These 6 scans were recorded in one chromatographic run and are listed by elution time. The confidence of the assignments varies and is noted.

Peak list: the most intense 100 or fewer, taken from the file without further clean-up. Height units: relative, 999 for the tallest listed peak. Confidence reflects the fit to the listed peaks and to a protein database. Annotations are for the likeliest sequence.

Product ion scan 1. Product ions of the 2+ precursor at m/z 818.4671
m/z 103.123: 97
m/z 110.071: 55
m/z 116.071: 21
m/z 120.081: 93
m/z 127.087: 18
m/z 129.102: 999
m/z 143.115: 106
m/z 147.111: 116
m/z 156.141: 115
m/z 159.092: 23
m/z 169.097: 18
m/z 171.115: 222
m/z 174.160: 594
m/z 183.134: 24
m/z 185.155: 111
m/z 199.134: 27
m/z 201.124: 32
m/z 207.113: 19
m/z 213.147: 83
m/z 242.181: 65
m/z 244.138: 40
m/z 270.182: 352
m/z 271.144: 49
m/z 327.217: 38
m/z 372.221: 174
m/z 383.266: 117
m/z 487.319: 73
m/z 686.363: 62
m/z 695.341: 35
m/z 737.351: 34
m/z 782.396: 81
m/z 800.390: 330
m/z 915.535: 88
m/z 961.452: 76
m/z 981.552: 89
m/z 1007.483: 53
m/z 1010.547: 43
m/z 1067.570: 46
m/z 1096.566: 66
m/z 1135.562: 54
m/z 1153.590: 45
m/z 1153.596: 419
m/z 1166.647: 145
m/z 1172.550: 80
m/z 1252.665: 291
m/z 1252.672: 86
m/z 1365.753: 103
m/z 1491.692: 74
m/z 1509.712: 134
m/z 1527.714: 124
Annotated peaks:
110.071 imm(H)
129.102 y1-H2O
147.111 y1
171.115 b2
242.181 a3
270.182 b3
383.266 b4
487.319 y5
981.552 y10
1096.566 y11
1153.596 y12
1252.665 y13
1365.753 y14
Candidate sequences:
1. AVVIVGDSNGHVGLGIK selected as M+1, high
Order not shown by the fragments: A1-V2, S8-V12, G13-I16

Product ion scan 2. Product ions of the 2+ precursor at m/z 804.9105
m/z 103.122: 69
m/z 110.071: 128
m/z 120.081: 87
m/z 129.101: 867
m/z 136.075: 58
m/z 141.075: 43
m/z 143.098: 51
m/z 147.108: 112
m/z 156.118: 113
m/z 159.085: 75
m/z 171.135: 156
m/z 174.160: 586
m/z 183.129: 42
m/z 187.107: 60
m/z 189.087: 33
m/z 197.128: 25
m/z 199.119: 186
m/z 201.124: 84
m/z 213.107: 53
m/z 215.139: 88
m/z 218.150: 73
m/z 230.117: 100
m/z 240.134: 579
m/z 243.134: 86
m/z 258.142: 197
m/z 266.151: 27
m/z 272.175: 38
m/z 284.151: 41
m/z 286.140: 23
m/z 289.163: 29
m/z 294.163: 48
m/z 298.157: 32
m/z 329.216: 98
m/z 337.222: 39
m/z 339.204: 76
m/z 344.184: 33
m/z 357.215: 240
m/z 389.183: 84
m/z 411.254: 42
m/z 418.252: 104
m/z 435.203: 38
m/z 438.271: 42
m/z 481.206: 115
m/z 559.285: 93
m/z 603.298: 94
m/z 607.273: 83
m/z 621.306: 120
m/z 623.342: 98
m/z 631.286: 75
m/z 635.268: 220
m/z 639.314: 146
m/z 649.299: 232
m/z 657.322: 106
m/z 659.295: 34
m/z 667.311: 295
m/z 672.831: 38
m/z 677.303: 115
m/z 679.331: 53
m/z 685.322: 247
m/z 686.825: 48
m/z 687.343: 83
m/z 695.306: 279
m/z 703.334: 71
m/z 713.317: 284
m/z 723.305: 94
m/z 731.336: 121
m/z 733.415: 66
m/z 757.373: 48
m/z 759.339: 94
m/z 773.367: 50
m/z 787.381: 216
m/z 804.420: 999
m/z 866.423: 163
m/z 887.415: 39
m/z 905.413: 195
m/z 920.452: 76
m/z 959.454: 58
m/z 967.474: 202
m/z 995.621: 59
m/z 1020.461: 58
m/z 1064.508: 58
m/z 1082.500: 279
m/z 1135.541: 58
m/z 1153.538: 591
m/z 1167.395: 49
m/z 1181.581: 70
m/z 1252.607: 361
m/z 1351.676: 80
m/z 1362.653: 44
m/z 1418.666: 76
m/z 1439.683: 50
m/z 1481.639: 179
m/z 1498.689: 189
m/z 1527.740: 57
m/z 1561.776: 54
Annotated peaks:
120.081 imm(F)
129.101 y1-H2O
201.124 y2-NH3
218.150 y2
240.134 b3-H2O
258.142 b3
286.140 int VAD
329.216 a4
339.204 b4-H2O
357.215 b4
438.271 b5-H2O
866.423 y8
967.474 y9
1082.500 y10
1153.538 y11
1252.607 y12
1351.676 y13
Candidate sequences:
1. GTVVVADTGDFESIAK, fairly high
Precursor mass error: +1.4 ppm
Order not shown by the fragments: G1-V3, G9-I14, A15-K16

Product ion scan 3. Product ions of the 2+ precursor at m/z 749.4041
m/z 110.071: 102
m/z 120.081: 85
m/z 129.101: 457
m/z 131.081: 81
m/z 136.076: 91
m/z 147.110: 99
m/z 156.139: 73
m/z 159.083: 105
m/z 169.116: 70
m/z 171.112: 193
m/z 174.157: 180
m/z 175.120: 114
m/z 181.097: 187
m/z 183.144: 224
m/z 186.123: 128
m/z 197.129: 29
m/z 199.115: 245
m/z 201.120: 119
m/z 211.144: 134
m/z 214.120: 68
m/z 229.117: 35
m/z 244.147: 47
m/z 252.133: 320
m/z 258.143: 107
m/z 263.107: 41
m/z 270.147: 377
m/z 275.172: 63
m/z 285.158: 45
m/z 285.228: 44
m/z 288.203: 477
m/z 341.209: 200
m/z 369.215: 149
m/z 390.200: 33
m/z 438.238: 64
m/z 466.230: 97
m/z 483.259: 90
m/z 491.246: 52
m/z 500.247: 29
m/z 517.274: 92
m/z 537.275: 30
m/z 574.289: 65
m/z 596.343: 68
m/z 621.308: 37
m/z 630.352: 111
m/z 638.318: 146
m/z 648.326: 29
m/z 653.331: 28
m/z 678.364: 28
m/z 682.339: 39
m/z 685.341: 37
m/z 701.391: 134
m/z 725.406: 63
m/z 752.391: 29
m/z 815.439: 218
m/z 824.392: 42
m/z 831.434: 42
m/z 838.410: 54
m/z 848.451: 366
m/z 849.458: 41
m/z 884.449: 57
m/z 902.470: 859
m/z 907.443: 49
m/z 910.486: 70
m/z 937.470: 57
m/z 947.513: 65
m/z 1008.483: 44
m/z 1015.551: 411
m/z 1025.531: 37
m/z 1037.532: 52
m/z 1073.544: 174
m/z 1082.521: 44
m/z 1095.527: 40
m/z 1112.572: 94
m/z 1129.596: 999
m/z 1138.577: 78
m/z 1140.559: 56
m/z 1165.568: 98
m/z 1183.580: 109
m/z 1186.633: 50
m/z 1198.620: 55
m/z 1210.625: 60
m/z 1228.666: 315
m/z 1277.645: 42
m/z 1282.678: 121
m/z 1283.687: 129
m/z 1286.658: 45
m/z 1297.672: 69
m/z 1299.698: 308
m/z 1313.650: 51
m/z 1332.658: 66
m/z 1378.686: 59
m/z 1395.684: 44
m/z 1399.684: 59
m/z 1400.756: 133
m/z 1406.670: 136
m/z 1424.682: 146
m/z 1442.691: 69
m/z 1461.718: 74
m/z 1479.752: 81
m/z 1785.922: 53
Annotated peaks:
171.112 a2
175.120 y1
181.097 b2-H2O
186.123 int VN-CO
214.120 int VN
229.117 int DI
252.133 b3-H2O
270.147 b3
285.158 int AVN
288.203 y2
369.215 b4
466.230 b5-NH3
483.259 b5
500.247 y4-NH3
517.274 y4
596.343 b6
630.352 y5
701.391 y6
815.439 y7
884.449 y8-H2O
902.470 y8
1015.551 y9
1112.572 y10-NH3
1129.596 y10
1210.625 b12
1228.666 y11
1282.678 y12-NH3
1283.687 y12-NH3 isotope
1299.698 y12
1400.756 y13
Candidate sequences:
1. PTAVNLSNAINDIR, high
Precursor mass error: -0.7 ppm
Order not shown by the fragments: N11-D12

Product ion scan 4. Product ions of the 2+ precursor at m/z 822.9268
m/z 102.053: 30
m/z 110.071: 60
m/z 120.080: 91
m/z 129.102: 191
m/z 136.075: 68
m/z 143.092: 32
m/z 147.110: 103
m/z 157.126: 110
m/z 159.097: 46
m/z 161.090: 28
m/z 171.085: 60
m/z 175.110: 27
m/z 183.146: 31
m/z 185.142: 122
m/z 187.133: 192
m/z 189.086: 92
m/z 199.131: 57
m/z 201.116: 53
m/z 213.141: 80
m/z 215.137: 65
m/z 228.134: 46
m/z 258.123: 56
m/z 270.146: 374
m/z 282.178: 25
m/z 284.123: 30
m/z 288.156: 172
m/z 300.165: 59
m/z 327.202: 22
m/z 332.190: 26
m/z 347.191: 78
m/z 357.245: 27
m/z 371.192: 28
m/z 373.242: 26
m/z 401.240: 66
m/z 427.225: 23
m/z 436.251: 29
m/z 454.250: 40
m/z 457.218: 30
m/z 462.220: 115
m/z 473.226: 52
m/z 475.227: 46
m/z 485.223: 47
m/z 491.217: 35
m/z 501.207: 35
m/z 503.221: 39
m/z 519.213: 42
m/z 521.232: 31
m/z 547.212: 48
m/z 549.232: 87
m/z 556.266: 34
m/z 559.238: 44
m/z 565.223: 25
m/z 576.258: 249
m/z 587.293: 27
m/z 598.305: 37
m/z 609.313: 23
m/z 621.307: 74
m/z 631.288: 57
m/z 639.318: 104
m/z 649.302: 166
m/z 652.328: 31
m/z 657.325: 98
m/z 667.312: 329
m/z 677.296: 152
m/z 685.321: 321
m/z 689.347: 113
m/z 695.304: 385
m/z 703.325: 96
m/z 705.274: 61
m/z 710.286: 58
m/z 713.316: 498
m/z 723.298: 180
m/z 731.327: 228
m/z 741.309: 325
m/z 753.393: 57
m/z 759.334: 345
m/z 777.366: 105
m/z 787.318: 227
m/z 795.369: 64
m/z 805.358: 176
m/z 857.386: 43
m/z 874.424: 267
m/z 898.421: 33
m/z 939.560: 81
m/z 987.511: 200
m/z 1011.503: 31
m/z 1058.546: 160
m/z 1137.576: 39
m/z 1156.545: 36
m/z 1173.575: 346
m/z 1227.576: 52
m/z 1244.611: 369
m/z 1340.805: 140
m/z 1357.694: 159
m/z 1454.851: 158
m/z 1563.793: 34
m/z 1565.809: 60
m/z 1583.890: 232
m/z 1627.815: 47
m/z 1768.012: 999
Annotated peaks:
129.102 y1-H2O
161.090 a2
189.086 b2
270.146 b3-H2O
288.156 b3
347.191 y3
371.192 int LADA
373.242 a4
401.240 b4
462.220 y4
559.238 y5-NH3
576.258 y5
689.347 y6
874.424 y8
987.511 y9
1058.546 y10
1156.545 y11-NH3
1173.575 y11
1227.576 y12-NH3
1244.611 y12
1357.694 y13
Candidate sequences:
1. TSVLADALNAINN(+0.98)AEK, high
Precursor mass error: +1.5 ppm
Order not shown by the fragments: T1-S2, N9-A10, A14-K16

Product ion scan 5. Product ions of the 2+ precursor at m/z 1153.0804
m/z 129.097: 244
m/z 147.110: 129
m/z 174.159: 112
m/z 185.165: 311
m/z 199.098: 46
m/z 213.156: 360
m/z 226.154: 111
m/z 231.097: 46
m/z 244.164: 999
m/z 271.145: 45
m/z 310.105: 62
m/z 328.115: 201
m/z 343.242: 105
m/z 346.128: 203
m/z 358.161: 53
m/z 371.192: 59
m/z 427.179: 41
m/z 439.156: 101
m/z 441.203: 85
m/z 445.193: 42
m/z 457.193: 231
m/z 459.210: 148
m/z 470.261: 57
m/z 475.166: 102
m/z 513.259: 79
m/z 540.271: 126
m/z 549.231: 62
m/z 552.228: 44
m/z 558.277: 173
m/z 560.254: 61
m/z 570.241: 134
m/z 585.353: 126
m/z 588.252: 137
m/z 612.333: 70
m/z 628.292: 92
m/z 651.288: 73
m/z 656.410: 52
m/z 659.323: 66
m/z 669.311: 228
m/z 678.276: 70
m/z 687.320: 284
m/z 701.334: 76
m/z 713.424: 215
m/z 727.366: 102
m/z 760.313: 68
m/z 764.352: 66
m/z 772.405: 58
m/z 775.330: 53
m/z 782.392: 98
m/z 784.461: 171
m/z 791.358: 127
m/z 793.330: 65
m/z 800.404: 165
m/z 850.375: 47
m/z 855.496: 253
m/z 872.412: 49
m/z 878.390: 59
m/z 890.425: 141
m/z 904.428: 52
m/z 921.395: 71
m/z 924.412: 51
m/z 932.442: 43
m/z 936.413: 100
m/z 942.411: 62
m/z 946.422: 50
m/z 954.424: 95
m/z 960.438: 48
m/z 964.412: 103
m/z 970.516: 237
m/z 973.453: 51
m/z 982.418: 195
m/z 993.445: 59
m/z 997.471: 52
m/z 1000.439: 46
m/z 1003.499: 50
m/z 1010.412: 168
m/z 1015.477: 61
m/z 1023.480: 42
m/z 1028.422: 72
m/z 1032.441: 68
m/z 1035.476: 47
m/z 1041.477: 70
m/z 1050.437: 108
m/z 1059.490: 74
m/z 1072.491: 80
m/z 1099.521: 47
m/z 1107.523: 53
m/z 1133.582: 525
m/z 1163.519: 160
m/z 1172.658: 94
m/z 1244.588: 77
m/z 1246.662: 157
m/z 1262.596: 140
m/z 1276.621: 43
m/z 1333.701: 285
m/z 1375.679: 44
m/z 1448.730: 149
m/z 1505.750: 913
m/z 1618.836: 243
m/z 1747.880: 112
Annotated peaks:
147.110 y1
185.165 a2
213.156 b2
226.154 y2-H2O
231.097 int TE
244.164 y2
328.115 int EN(+0.98)T-H2O
346.128 int EN(+0.98)T
358.161 int LEN(+0.98)
371.192 int GAEL
459.210 int LEN(+0.98)T
475.166 int EN(+0.98)TE
540.271 b5-H2O
558.277 b5
585.353 y5
656.410 y6
659.323 a6
669.311 b6-H2O
687.320 b6
713.424 y7
772.405 a7
782.392 b7-H2O
784.461 y8
800.404 b7
855.496 y9
954.424 b9-H2O
970.516 y10
1041.477 b10-H2O
1059.490 b10
1133.582 y11
1246.662 y12
1333.701 y13
1448.730 y14
1505.750 y15
1618.836 y16
1747.880 y17
Candidate sequences:
1. VLEN(+0.98)TEIGDSIYDAAGAELVPK, fairly high
Precursor mass error: +3.9 ppm
Order not shown by the fragments: V1-L2, E3-T5, E18-V20

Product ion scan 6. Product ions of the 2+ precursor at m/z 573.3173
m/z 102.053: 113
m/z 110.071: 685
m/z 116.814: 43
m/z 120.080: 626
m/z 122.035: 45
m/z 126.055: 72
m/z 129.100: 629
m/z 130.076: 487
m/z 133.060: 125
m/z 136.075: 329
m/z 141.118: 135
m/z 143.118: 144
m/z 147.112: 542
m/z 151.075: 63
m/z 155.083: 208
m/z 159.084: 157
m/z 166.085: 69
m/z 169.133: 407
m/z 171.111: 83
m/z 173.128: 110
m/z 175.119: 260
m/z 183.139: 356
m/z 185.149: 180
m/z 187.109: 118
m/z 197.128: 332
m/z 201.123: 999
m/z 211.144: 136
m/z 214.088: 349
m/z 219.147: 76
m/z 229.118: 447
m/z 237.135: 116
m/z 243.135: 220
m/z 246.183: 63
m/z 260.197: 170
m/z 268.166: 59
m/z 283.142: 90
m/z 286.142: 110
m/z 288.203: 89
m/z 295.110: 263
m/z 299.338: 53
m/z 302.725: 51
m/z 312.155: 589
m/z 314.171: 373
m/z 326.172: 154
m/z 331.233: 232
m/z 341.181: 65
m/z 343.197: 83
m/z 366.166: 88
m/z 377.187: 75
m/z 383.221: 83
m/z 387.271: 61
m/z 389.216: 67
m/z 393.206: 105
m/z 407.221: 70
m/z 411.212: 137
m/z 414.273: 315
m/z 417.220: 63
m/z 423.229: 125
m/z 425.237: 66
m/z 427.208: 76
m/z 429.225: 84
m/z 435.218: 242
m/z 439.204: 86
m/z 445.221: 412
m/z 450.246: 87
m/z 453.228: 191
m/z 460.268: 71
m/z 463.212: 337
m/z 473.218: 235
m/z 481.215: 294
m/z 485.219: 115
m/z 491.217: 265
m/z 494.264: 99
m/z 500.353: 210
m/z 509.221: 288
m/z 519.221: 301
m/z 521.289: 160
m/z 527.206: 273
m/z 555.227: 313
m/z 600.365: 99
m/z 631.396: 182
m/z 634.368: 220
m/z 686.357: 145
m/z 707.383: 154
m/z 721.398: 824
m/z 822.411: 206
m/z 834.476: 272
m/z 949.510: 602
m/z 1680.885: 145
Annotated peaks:
120.080 imm(F)
169.133 a2
175.119 y1
197.128 b2
312.155 b3
343.197 int SLAA
425.237 b4
450.246 y4
494.264 b5-H2O
634.368 y6
721.398 y7
834.476 y8
949.510 y9
Candidate sequences:
1. (+26.02)-VADISLAAFGR, medium

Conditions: The digest was prepared with trypsin.